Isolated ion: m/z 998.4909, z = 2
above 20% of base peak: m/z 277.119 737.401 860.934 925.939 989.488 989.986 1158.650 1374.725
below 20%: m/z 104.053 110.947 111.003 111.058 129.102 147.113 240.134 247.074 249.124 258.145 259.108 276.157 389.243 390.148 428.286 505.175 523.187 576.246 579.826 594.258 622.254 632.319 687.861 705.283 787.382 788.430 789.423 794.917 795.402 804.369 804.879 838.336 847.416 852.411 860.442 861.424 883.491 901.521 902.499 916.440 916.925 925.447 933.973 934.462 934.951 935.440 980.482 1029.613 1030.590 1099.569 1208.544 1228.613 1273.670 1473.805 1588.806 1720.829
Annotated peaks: 147.113 y1, 276.157 y2, 389.243 y3, 632.319 y5, 788.430 y6, 901.521 y7, 1029.613 y8, 1158.650 y9, 579.826 y9²⁺, 1273.670 y10, 1374.725 y11, 687.861 y11²⁺, 1473.805 y12, 737.401 y12²⁺, 1588.806 y13, 794.917 y13²⁺, 860.442 y14²⁺, 933.973 y15²⁺, 277.119 b2, 523.187 b4, 622.254 b5, 838.336 b7, 1208.544 b10, 804.369 b13²⁺, 1720.829 b14, 925.447 b15²⁺, 129.102 y1-H2O, 258.145 y2-H2O, 883.491 y7-H2O, 259.108 b2-H2O, 390.148 b3-H2O, 505.175 b4-H2O, 705.283 b6-H2O, 852.411 b14-NH3²⁺, 916.440 b15-H2O²⁺, 916.925 b15-NH3²⁺, 249.124 a2, 594.258 a5, 989.488 prec-H2O²⁺, 989.986 prec-NH3²⁺, 247.074 MD internal, 104.053 imm M
Peptide matches:
#1 EFMDVTDEKIRNEIEK, high
PTMs: none
Chemical formula: C85H138N22O31S
Calculated monoisotopic mass: 1994.9619 Da
Mass error: +2.7 ppm
Intensity explained: 73%
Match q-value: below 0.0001
Organism: Methanococcus maripaludis
Residues the ladder does not order: N12-E13

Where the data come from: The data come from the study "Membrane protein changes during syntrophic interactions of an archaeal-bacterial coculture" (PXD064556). The study's record names Nitratidesulfovibrio vulgaris str. Hildenborough and Methanococcus maripaludis S2. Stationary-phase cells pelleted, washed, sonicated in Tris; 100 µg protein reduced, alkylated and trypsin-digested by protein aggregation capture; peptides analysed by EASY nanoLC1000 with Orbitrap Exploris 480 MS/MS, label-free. Experimental condition: treatment: monoculture; material: whole cells; medium: CCMA medium, anaerobic, 37 °C; time: stationary phase. Proteins were cut into peptides with trypsin. Instrument: Orbitrap Exploris 480, HCD.